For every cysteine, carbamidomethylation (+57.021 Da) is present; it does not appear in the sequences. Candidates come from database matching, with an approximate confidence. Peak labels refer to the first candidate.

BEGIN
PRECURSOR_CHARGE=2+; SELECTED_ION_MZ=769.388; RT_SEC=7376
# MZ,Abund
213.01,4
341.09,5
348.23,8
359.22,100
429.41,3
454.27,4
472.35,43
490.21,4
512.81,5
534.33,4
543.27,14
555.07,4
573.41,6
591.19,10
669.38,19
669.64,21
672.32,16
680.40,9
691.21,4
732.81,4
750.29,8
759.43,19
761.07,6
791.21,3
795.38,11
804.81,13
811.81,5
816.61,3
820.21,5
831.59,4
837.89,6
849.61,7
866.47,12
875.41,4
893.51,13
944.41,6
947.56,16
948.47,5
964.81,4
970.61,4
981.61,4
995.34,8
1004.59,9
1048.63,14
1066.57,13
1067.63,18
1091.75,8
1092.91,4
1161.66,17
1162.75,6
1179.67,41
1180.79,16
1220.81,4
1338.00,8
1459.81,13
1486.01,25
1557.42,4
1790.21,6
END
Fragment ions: 359.22 is y3 +PDK | 472.35 is y4 +L | 543.27 is y5 +A | 672.32 is y6 +E | 947.56 is y9 +GFA | 1004.59 is y10 +G | 1091.75 is y11 +S | 669.64 is y13(2+) +FV | 348.23 is b3 +SIF | 534.33 is b5 +VS | 591.19 is b6 +G | 795.38 is b8 +GF | 866.47 is b9 +A | 1066.57 is b11 +EA | 1179.67 is b12 +L | 454.27 is y4-H2O | 429.41 is b4-H2O | 573.41 is b6-H2O | 1048.63 is b11-H2O | 1161.66 is b12-H2O | 948.47 is y9 isotope | 1092.91 is y11 isotope | 1162.75 is b12-H2O isotope | 1180.79 is b12 isotope
Top hit: SIFVSGGFAEALPDK, 99%
Mods: none
Calculated monoisotopic mass: 1536.7824 Da
Share of listed intensity explained: 61%
Cleavages seen: 10 of 14
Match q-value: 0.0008
Protein: ATP synthase epsilon chain (atpC, A0A975BWT5)
Protein positions: 56-70
Taxon: Desulfonema magnum
Residues whose order the peaks leave open: S1-I2, G7-F8, P13-K15

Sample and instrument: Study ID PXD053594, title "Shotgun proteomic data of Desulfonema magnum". Sampled organism(s): Desulfonema magnum str. Montpellier. Sample conditions: material: cells; medium: butyrate; extract: whole-cell lysate, in-solution tryptic digest (shotgun). Protein digestion was performed with trypsin. The mass spectrometer used for acquisition was Bruker Daltonics amaZon series. Low-resolution MS/MS; allow 0.5 m/z on fragment masses.